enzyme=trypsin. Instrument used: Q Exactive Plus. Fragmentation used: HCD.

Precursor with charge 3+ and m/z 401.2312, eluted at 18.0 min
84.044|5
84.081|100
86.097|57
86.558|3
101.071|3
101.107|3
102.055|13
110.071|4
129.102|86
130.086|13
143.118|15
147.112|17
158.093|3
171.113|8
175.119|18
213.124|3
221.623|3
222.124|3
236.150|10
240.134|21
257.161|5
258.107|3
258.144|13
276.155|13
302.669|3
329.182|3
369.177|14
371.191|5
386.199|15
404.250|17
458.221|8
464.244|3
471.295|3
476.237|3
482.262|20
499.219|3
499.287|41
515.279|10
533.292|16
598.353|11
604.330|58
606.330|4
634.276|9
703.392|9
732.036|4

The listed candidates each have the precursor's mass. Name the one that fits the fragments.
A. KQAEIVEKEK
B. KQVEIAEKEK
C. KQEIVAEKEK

Chosen: C (KQEIVAEKEK). Counting the matched b and y ions gives 5 for A, 8 for B and 11 for C.

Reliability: 0.99
Peak assignments: {"84.04": "E-H2O immonium", "84.08": "K-NH3 immonium", "86.10": "L/I immonium", "101.07": "Q immonium", "101.11": "a1", "102.06": "E immonium", "129.10": "y1-H2O", "130.09": "y1-NH3", "143.12": "int(VA-CO)", "147.11": "y1", "171.11": "int(VA)", "240.13": "b2-NH3", "257.16": "b2", "258.11": "int(QE)", "258.14": "y2-H2O", "276.16": "y2", "302.67": "y5++", "329.18": "int(AEK)", "369.18": "b3-NH3", "371.19": "int(QEI)", "386.20": "b3", "404.25": "y3", "458.22": "int(AEKE)", "471.30": "a4", "482.26": "b4-NH3", "499.29": "b4", "515.28": "y4-H2O", "533.29": "y4", "598.35": "b5", "604.33": "y5", "703.39": "y6"}